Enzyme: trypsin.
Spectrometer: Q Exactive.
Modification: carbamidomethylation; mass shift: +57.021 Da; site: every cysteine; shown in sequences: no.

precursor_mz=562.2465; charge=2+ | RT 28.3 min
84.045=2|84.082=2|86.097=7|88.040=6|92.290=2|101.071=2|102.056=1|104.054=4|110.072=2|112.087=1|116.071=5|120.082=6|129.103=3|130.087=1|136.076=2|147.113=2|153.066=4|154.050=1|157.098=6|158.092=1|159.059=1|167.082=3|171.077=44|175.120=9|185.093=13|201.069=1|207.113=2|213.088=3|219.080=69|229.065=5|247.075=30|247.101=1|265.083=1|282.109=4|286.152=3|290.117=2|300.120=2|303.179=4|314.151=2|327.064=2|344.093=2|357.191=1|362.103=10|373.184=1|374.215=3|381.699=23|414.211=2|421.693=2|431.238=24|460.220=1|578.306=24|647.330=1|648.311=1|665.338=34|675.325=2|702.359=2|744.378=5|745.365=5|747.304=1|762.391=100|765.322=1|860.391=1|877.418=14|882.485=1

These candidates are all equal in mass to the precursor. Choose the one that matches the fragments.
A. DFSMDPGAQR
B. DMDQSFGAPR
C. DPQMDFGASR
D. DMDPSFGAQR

Final answer: D, DMDPSFGAQR.

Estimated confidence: 99%
Fragment matches:
m/z 84.045: imm. Q-NH3
m/z 88.040: a1
m/z 101.071: imm. Q
m/z 104.054: imm. M
m/z 112.087: imm. R-NH3
m/z 120.082: imm. F
m/z 157.098: internal PS-CO
m/z 158.092: y1-NH3
m/z 167.082: internal PS-H2O
m/z 175.120: y1
m/z 185.093: internal PS
m/z 213.088: internal DP
m/z 219.080: a2
m/z 229.065: b2-H2O
m/z 247.075: b2
m/z 282.109: internal DPS-H2O
m/z 286.152: y2-NH3
m/z 300.120: internal DPS
m/z 303.179: y2
m/z 344.093: b3-H2O
m/z 357.191: y3-NH3
m/z 362.103: b3
m/z 373.184: y7-NH3++
m/z 374.215: y3
m/z 381.699: y7++
m/z 414.211: y4-NH3
m/z 431.238: y4
m/z 460.220: internal PSFGA
m/z 578.306: y5
m/z 647.330: y6-H2O
m/z 648.311: y6-NH3
m/z 665.338: y6
m/z 744.378: y7-H2O
m/z 745.365: y7-NH3
m/z 762.391: y7
m/z 860.391: y8-NH3
m/z 877.418: y8